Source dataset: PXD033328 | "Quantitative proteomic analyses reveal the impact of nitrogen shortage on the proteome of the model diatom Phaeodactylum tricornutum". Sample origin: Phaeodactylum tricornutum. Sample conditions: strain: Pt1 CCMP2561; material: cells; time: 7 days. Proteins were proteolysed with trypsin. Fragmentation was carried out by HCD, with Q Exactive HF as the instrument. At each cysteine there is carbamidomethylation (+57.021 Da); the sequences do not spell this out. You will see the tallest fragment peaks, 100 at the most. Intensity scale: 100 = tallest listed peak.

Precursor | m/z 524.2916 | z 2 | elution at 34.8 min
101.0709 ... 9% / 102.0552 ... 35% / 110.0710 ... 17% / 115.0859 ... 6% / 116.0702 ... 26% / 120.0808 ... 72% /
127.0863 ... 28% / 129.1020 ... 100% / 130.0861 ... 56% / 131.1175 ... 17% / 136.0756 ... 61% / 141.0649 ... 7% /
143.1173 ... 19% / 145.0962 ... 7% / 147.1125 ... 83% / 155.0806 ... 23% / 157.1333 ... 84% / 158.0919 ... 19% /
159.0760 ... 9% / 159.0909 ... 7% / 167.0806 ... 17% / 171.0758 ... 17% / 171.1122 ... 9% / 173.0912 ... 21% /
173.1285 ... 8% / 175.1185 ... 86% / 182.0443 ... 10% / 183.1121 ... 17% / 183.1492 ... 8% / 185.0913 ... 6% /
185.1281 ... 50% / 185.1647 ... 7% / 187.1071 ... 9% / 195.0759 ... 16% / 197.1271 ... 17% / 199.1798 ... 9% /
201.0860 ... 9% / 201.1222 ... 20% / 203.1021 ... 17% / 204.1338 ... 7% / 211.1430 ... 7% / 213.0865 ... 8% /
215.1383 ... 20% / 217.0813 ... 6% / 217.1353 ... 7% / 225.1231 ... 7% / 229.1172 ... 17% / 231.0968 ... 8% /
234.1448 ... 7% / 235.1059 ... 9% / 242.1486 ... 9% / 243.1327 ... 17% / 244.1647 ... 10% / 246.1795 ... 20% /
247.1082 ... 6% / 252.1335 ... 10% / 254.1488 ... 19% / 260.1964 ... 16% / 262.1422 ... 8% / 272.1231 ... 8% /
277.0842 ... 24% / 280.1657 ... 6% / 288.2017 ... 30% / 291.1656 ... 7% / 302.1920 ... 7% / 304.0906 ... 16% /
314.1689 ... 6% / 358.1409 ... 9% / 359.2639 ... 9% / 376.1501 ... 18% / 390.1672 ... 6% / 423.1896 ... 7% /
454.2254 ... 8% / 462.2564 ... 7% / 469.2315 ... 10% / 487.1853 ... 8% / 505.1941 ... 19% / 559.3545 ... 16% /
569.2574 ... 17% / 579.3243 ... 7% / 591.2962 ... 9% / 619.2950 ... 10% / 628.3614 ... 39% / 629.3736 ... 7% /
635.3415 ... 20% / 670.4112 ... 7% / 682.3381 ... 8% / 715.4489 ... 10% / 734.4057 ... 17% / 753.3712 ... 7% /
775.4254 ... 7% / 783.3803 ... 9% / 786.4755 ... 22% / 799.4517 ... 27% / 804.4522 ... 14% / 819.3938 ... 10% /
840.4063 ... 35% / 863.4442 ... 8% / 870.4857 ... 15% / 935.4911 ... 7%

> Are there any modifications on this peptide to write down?
Yes: oxidation on M5.

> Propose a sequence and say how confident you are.
1. LAEVM[Oxidation]EIVK (0.99)

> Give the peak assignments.
- 102.0552: imm. E
- 129.1020: y1-H2O
- 130.0861: y1-NH3
- 147.1125: y1
- 157.1333: a2
- 185.1281: b2
- 246.1795: y2
- 314.1689: b3
- 359.2639: y3
- 635.3415: y5
- 670.4112: y6-CH4SO
- 734.4057: y6
- 799.4517: y7-CH4SO
- 863.4442: y7
- 870.4857: y8-CH4SO